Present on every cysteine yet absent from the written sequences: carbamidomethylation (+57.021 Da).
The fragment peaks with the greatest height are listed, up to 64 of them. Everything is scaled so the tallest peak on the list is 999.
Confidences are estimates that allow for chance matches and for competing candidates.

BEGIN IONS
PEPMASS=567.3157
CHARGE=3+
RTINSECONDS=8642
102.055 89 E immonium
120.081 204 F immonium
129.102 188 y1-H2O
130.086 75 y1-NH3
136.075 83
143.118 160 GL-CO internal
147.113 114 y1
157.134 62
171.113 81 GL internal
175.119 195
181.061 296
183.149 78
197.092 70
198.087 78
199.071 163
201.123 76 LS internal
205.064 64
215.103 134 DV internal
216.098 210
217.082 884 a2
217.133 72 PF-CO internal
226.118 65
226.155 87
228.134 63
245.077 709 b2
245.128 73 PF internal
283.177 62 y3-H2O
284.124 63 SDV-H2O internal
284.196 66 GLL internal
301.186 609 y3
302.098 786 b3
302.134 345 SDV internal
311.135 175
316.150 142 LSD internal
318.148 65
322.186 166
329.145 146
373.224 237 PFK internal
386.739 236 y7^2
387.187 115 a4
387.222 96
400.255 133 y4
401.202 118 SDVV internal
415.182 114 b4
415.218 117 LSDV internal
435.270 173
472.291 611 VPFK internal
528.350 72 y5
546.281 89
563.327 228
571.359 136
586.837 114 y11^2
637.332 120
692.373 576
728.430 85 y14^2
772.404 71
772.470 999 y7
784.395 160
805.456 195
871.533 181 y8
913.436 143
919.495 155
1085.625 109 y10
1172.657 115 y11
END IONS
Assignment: DEGLLSDVVPFKVPGK
Confidence in the match: almost certain
Mods: none
Monoisotopic mass: 1698.9192 Da
Explained intensity: 66%
From protein: Trifunctional enzyme subunit beta, mitochondrial (HADHB, P55084)
Location: 257-272
Species: Homo sapiens
Order taken from the database: D1-E2, D7-V8, P10-F11, P14-G15

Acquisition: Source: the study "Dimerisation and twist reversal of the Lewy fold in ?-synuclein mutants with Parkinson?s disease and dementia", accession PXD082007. Organism of origin: Homo sapiens. Sarkosyl-insoluble pellets dissolved in hexafluoroisopropanol, dried, reduced/alkylated in urea, digested with Lys-C then trypsin, desalted on C18/Poros R3 stage tips; label-free LC-MS/MS on Q Exactive Plus Orbitrap. Conditions of this sample: material: brain; extract: sarkosyl-insoluble fraction; clinical group: Parkinson's disease; method: label-free LC-MS/MS, Q Exactive Plus. Digestion protease: trypsin. Ions fragmented via HCD.